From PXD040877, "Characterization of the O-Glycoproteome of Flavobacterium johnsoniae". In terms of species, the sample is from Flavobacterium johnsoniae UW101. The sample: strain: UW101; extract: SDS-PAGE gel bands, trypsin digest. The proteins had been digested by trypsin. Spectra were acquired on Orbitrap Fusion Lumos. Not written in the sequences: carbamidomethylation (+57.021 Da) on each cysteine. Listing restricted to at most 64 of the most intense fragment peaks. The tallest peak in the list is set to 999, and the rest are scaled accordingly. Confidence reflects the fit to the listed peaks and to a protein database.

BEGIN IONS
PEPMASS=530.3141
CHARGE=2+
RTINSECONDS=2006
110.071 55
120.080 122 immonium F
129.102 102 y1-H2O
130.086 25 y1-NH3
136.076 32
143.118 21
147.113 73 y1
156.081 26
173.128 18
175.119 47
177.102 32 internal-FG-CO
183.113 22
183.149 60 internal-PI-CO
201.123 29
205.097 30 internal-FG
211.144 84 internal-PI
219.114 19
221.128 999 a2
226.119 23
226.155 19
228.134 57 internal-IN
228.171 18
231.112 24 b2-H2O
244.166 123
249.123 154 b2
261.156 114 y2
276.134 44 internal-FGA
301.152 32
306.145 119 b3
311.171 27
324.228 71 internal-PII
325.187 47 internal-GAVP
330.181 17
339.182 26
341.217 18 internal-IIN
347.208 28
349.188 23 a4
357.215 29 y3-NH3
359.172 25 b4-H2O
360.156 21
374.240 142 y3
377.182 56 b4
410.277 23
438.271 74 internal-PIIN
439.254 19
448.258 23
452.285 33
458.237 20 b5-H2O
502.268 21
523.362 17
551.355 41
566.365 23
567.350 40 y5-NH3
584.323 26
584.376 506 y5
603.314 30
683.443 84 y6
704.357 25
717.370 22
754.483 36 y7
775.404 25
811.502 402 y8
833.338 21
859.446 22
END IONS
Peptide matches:
- TFGAVPIINK - 99%
Mods: none
Calculated mass: 1058.6124 Da
Error: +1.1 ppm
Backbone bonds with an ion: 7 of 9
Protein match: RagB/SusD domain protein (Fjoh_3864, A5FD47)
Residues: 154-163
Taxon: Flavobacterium johnsoniae
Observed mass: 1058.614 Da
Residues whose order the peaks leave open: T1-F2, P6-I7